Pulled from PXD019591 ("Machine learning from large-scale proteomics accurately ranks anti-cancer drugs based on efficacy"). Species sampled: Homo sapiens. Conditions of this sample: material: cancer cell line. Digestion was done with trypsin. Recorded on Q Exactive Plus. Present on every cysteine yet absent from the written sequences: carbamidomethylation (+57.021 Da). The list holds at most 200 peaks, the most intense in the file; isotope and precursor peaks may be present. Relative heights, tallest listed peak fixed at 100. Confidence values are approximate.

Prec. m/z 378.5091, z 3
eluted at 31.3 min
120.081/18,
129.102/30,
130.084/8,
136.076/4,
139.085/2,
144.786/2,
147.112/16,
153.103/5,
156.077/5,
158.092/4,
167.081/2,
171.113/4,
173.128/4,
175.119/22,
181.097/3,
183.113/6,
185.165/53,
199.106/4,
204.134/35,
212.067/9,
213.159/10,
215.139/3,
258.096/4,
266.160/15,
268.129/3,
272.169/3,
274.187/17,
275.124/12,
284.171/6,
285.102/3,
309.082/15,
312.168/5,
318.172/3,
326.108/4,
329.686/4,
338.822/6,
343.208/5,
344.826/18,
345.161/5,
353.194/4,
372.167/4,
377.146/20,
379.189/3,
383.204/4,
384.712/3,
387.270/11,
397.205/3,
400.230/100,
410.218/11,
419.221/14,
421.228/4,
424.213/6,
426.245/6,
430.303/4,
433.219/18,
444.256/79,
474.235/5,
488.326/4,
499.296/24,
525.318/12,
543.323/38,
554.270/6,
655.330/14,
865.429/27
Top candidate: TPS[+79.9663]ISFHHK (confidence 85%); T[+79.9663]PSISFHHK (confidence 5%)
Modified residues: phosphorylation on S3
Elemental formula: C48H73N14O16P
Calculated monoisotopic mass: 1132.5067 Da
Precursor mass error: -1.0 ppm
Intensity explained: 21%
Bond coverage: 7 of 8
Neutral mass: 1132.505 Da
Order taken from the database: S5-F6
Interpreted peaks (best match): 147.112 = y1; 284.171 = y2; 421.228 = y3; 655.330 = y5; 384.712 = y6^2; 344.826 = y8^3; 199.106 = b2; 129.102 = y1-18; 130.084 = y1-17; 266.160 = y2-18; 419.221 = y7-98^2; 181.097 = b2-18; 268.129 = b3-98; 171.113 = a2; 120.081 = immonium F; 345.161 = y8^3 isotope